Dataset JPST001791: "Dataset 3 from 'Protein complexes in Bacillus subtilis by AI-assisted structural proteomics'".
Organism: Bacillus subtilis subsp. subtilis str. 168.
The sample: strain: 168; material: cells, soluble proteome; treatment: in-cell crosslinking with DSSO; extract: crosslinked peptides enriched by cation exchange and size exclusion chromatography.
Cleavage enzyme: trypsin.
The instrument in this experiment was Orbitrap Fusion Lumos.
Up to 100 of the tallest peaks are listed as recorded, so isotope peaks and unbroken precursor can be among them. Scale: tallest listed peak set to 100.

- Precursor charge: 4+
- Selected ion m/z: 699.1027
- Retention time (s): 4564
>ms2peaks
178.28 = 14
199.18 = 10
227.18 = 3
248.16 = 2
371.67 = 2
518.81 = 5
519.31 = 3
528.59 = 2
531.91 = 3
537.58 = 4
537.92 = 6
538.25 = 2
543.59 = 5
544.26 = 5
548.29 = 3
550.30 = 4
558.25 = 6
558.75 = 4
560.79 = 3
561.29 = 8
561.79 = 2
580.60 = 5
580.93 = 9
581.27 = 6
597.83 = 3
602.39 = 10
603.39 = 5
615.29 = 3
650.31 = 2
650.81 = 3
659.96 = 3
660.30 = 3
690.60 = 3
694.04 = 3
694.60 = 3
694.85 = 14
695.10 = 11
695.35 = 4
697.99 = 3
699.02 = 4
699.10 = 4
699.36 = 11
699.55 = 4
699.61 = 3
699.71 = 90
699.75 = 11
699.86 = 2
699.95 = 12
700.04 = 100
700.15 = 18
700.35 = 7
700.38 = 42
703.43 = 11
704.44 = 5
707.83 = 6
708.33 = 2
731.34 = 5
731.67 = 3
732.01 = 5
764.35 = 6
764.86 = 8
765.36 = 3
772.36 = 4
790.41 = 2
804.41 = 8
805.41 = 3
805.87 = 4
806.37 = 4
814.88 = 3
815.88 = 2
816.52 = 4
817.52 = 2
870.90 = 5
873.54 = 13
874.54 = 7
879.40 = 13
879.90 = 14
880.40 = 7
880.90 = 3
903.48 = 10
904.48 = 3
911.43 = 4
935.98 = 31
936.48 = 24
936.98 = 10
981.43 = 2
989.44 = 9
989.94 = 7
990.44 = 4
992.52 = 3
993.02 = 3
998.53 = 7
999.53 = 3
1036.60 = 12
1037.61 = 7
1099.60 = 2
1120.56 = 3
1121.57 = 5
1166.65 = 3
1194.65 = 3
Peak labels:
  248.16 y_2 +TK
  602.39 y_6
  703.43 y_7 +T
  816.52 y_8 +L
  873.54 y_9 +G
  1036.60 y_10 +Y
  518.81 y_10^2
  371.67 b_6^2
  558.25 b_9^2 +MLE
  650.31 b_11^2 +IA
  764.35 b_13^2 +NN
  814.88 b_14^2 +T
  543.59 b_14^3
  879.40 b_15^2 +E
  989.44 b_17^2 +YG
  659.96 b_17^3
  731.34 b_19^3 +LT
  805.87 b_14-H2O^2
  694.60 p-H2O^4
  694.85 p-NH3^4
  699.10 p^4
  519.31 y_10^2+i
  558.75 b_9^2+i
  603.39 y_6+i
  650.81 b_11^2+i
  660.30 b_17^3+i
  695.10 p-NH3^4+i
  695.35 p-NH3^4+2i
  699.36 p^4+i
  699.61 p^4+2i
  699.86 p^4+3i
  704.44 y_7+i
  731.67 b_19^3+i
  732.01 b_19^3+2i
  764.86 b_13^2+i
  765.36 b_13^2+2i
  806.37 b_14-H2O^2+i
  817.52 y_8+i
  874.54 y_9+i
  879.90 b_15^2+i
  880.40 b_15^2+2i
  880.90 b_15^2+3i
  989.94 b_17^2+i
  990.44 b_17^2+2i
  1037.61 y_10+i
Top candidate: ARDFDHMLEIANNTEYGLTGALLTK, probability 99%
PTMs: none
Molecular formula: C122H193N33O40S
Calculated monoisotopic mass: 2792.3803 Da
Mass error: +0.5 ppm
Explained intensity: 33%
Protein match: 1-pyrroline-5-carboxylate dehydrogenase (rocA, P39634)
Precursor neutral mass: 2792.382 Da
Order taken from the database: A1-H6, M7-E9, I10-A11, G20-L23, T24-K25